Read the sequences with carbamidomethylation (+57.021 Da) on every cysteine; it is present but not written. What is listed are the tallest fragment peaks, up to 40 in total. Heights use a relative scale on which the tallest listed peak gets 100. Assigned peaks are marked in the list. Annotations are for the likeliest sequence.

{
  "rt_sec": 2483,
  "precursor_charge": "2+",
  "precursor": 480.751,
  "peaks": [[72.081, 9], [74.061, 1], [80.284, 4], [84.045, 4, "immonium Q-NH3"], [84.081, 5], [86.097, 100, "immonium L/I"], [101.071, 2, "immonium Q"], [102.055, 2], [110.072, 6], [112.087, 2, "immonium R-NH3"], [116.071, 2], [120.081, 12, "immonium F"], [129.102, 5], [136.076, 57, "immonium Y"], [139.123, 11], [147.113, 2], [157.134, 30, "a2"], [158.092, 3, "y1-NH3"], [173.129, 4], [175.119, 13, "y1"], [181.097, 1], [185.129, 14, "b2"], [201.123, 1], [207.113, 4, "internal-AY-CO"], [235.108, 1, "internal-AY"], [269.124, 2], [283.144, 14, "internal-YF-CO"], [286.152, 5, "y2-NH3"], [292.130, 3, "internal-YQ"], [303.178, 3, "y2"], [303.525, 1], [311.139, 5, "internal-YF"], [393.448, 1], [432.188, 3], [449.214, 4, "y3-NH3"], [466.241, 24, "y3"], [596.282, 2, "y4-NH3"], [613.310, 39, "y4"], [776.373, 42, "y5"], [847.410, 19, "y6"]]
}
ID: LAYFYQR
Probability correct: 99%
Formula: C47H65N11O11
Explained intensity: 87%
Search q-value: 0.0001
Taxon: Schistosoma mansoni
Neutral mass: 959.487 Da

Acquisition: Sample: Schistosoma mansoni. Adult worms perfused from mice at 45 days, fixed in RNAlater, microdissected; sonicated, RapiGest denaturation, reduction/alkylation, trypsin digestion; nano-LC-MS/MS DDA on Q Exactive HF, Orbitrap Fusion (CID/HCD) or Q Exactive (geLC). The sample: material: esophageal fragment; time: adult, 45 days after mouse infection. The protease used was trypsin.